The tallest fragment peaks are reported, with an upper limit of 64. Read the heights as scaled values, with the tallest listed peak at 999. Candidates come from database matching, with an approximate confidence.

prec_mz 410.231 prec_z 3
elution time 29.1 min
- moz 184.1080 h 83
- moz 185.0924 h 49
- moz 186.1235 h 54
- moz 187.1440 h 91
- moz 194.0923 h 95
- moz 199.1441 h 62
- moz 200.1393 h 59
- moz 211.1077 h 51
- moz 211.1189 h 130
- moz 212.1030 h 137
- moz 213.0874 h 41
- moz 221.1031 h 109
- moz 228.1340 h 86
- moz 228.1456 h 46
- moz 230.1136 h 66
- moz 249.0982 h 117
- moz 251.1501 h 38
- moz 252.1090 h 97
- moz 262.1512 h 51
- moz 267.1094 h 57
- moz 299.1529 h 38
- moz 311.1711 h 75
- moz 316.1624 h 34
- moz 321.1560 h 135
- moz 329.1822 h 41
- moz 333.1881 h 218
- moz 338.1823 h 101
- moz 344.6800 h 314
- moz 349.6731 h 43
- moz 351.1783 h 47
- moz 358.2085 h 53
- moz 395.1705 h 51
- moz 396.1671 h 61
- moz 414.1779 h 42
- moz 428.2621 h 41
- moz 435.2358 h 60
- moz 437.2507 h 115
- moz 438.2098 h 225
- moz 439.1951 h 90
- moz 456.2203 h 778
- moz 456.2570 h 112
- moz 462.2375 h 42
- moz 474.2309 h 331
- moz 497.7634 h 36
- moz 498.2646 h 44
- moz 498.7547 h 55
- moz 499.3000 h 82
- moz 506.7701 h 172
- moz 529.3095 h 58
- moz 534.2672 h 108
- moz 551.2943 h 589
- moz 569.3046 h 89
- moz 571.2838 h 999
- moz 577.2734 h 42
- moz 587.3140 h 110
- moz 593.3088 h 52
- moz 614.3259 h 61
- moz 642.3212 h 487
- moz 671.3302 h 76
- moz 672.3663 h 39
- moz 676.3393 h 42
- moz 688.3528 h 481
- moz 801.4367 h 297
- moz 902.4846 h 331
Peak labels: 551.2943: y4; 688.3528: y5; 902.4846: y7; 344.6800: y5++; 801.4367: y6; 506.7701: y8-H2O++; 321.1560: y2-NH3; 437.2507: y3; 534.2672: y4-NH3; 338.1823: y2; 671.3302: y5-NH3; 311.1711: int(VQT-H2O); 199.1441: b2; 351.1783: int(HNV); 329.1822: int(VQT)
Rank 1: VVQTIHNVYR - 0.99
PTMs: none; Chemical formula: C55H89N17O15; Share of listed intensity explained: 33%; Backbone bonds with an ion: 7 of 9; Species: Chlorobaculum tepidum; Precursor neutral mass: 1227.671 Da

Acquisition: Sample species: Chlorobaculum tepidum TLS. Sample conditions: material: extracellular sulfur globules; time: 20 hours post incubation. Digestion of the proteins employed trypsin. Precursors were fragmented using HCD.